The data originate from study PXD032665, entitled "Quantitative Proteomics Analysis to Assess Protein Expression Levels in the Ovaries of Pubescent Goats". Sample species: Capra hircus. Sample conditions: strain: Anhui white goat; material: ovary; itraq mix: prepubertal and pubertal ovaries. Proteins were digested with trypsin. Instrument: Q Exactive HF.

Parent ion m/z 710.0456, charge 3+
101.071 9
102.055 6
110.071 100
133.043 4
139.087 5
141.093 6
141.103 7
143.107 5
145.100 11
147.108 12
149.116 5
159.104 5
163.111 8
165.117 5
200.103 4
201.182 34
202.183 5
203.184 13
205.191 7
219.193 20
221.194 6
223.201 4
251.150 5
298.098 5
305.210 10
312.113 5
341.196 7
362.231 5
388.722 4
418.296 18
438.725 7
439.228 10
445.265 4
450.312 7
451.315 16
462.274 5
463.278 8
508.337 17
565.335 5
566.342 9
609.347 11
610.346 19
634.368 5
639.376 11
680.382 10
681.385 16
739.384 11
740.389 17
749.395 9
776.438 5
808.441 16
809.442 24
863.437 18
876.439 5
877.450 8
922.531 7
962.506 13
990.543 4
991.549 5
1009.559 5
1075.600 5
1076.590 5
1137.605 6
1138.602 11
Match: [iTRAQ8plex]-GTFAQLSELHC[Propionamide]DK[iTRAQ8plex] (probable, 90%)
Elemental formula: C79[13C]14H150N24[15N]2O28S | Calculated monoisotopic mass: 2127.1244 Da | Bond coverage: 12 of 12 | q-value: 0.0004
Fragment matches:
* 110.071 = immonium H
* 809.442 = b_5
* 610.346 = b_3
* 740.389 = y_3
* 681.385 = b_4
* 451.315 = y_1
* 1138.602 = b_8
* 439.228 = y_4(2+)
* 305.210 = cleaved tag
* 101.071 = immonium Q
* 566.342 = y_2
* 877.450 = y_4
* 463.278 = b_2
* 922.531 = b_6
* 102.055 = immonium E
* 362.231 = b_1
* 991.549 = b_7-H2O
* 1009.559 = b_7
* 990.543 = y_5
* 445.265 = b_2-H2O